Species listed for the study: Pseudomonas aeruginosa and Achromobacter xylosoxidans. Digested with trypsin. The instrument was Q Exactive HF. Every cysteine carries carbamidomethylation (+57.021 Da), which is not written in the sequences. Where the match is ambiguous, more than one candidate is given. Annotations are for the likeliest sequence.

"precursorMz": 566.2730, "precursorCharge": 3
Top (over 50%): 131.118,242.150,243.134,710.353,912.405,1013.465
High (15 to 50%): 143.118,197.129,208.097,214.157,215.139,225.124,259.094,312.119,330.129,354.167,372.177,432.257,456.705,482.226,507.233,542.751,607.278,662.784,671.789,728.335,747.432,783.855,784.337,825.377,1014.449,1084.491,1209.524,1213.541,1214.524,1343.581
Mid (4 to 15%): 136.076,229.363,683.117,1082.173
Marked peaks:
136.076 immonium Y
214.157 a2
215.139 int IE-28
225.124 b2-17
242.150 b2
243.134 int IE
259.094 int EE
312.119 int EEA-18
330.129 int EEA
354.167 int IEE-18
372.177 int IEE
432.257 y3
456.705 y7^2+
507.233 y8^2+
542.751 y9^2+
607.278 y10^2+
662.784 y11-18^2+
671.789 y11^2+
710.353 y5
728.335 y12^2+
783.855 y13-17^2+
825.377 y6
912.405 y7
1013.465 y8
1084.491 y9
1213.541 y10
Assignment: IQIEEATSDYDREK - firm
PTMs: none
Chemical formula: C71H113N19O29
Bond coverage: 9 of 13
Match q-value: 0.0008
Protein's organism: Alcaligenes xylosoxydans